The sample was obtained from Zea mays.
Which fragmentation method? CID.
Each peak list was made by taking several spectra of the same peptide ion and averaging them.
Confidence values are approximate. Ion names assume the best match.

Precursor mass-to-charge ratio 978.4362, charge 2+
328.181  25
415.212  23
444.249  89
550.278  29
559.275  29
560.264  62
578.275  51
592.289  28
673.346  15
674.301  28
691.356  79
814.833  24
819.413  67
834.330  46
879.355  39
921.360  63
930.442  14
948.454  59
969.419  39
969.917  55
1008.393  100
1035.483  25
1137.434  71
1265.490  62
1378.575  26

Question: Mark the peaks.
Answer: y(4) at 444.249 | y(5) at 559.275 | y(6) at 674.301 | y(7) at 834.330 | y(8) at 921.360 | y(9) at 1008.393 | y(10) at 1137.434 | y(11) at 1265.490 | y(12) at 1378.575 | y(14)^2+ at 814.833 | y(15)^2+ at 879.355 | b(3) at 328.181 | b(4) at 415.212 | b(5) at 578.275 | b(6) at 691.356 | b(7) at 819.413 | b(8) at 948.454 | b(9) at 1035.483 | b(5)-18 at 560.264 | b(6)-18 at 673.346 | b(8)-18 at 930.442 | a(5) at 550.278 | precursor-18^2+ at 969.419 | precursor-17^2+ at 969.917

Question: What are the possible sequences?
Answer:
  VVESYLQESSC[Carbamidomethyl]DDPATR (99%)

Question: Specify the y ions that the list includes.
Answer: y4, y5, y6, y7, y8, y9, y10, y11, y12, y14 and y15.

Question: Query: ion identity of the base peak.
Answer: m/z 1008.393 = y(9); the last 9 residues (SSCDDPATR), charge 1+.